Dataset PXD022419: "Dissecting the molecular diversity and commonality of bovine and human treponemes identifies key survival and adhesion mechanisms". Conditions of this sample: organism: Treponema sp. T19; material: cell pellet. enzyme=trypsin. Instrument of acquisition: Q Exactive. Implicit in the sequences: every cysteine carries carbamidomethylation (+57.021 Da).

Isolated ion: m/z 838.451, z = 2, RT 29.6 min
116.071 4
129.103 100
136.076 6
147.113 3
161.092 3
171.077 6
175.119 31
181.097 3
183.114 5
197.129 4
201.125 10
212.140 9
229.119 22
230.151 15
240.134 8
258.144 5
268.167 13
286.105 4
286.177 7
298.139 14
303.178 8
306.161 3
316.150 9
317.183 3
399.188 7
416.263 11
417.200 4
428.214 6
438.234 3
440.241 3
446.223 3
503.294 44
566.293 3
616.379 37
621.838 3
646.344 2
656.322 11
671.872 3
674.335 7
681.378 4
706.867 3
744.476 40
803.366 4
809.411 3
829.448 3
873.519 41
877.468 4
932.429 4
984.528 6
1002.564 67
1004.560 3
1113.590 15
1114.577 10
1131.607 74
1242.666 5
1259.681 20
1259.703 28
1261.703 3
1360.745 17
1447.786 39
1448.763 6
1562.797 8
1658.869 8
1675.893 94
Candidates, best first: {"LDSTKEEEKLSLQR": 0.99}
Modified residues: none | Formula: C70H122N20O27 | Share of listed intensity explained: 75% | Cleavages seen: 13 of 13 | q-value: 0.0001 | Stretches of unproven order: none
Fragment matches: 175.119: y1 +R, 303.178: y2 +Q, 416.263: y3 +L, 503.294: y4 +S, 616.379: y5 +L, 744.476: y6 +K, 873.519: y7 +E, 1002.564: y8 +E, 1131.607: y9 +E, 1259.703: y10 +K, 1360.745: y11 +T, 1447.786: y12 +S, 1562.797: y13 +D, 229.119: b2 +LD, 316.150: b3 +S, 417.200: b4 +T, 674.335: b6 +KE, 803.366: b7 +E, 932.429: b8 +E, 1113.590: y9-H2O, 1114.577: y9-NH3, 1242.666: y10-NH3, 621.838: y10-NH3++, 671.872: y11-H2O++, 298.139: b3-H2O, 399.188: b4-H2O, 656.322: b6-H2O, 201.125: a2, 646.344: a6, 829.448: p-H2O++, 1675.893: p, 212.140: TK-H2O internal, 230.151: TK internal, 240.134: KE-H2O internal, 258.144: KE internal, 317.183: STK internal, 446.223: STKE internal